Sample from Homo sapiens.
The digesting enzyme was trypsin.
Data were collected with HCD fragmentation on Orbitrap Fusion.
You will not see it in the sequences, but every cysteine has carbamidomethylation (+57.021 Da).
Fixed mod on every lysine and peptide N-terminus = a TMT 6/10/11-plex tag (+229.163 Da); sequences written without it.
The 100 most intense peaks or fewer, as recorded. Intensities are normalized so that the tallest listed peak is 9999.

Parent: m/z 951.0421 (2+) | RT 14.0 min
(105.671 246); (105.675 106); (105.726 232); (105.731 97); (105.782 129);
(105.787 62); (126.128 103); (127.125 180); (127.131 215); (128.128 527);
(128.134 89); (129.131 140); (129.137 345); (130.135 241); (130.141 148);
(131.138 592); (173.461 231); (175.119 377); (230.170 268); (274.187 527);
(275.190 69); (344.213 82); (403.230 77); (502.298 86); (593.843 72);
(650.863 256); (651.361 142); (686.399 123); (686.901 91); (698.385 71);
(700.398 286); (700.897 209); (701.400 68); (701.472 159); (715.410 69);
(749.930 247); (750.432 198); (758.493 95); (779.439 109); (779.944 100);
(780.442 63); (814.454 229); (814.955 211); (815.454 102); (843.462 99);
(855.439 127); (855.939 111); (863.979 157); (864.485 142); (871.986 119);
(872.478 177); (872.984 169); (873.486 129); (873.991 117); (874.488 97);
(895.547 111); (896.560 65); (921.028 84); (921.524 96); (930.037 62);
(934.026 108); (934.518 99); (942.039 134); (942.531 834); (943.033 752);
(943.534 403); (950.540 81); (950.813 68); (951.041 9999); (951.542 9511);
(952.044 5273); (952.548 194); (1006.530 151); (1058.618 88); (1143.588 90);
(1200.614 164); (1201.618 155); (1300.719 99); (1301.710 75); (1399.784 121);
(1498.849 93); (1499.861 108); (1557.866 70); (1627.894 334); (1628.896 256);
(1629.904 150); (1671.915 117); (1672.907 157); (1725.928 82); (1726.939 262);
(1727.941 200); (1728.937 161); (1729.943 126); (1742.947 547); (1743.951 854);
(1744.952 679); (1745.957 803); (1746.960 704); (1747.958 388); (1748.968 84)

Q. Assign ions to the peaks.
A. 951.04 [precursor^2+], 951.54 [precursor^2+ isotope], 952.04 [precursor^2+ 2nd isotope], 942.53 [precursor-NH3^2+], 943.03 [precursor-NH3^2+ isotope], 131.14 [tag reporter], 128.13 [tag reporter], 274.19 [y2], 943.53 [precursor-NH3^2+ 2nd isotope], 175.12 [y1], 129.14 [tag reporter], 1627.89 [b10], 700.40 [b8^2+], 230.17 [intact tag], 650.86 [b7^2+], 1628.90 [b10 isotope], 749.93 [b9^2+], 130.14 [tag reporter], 814.45 [b10^2+], 127.13 [tag reporter], 814.96 [b10^2+ isotope], 700.90 [b8^2+ isotope], 750.43 [b9^2+ isotope], 952.55 [precursor^2+ 3rd isotope], 127.13 [tag reporter], 1200.61 [y10], 701.47 [b2], 863.98 [b11^2+], 1201.62 [y10 isotope], 1006.53 [y8], 1629.90 [b10 2nd isotope], 130.14 [tag reporter], 651.36 [b7^2+ isotope], 864.49 [b11^2+ isotope], 129.13 [tag reporter], 942.04 [precursor-H2O^2+], 1399.78 [b8], 895.55 [b4], 779.44 [y11^2+], 1499.86 [b9 isotope], 126.13 [tag reporter], 815.45 [b10^2+ 2nd isotope], 779.94 [y11^2+ isotope], 1300.72 [b7], 843.46 [y7], 758.49 [b3], 1498.85 [b9], 1143.59 [y9], 128.13 [tag reporter], 1058.62 [b5], 502.30 [y4], 344.21 [b1], 403.23 [y3], 593.84 [b6^2+], 698.39 [y6-NH3], 1557.87 [y11], 275.19 [y2 isotope], 715.41 [y6], 701.40 [b8^2+ 2nd isotope], 780.44 [y11^2+ 2nd isotope]

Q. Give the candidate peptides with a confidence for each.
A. {"NKGHYQNVVEVR": "99%"}

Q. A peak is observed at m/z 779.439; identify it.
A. The ion at m/z 779.439 is y11^2+, corresponding to the last 11 residues (KGHYQNVVEVR), charge 2+.

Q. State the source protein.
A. Semenogelin-1 (SEMG1, P04279), residues 216 to 227.

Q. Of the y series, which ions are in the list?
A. y1, y2, y3, y4, y6, y7, y8, y9, y10 and y11.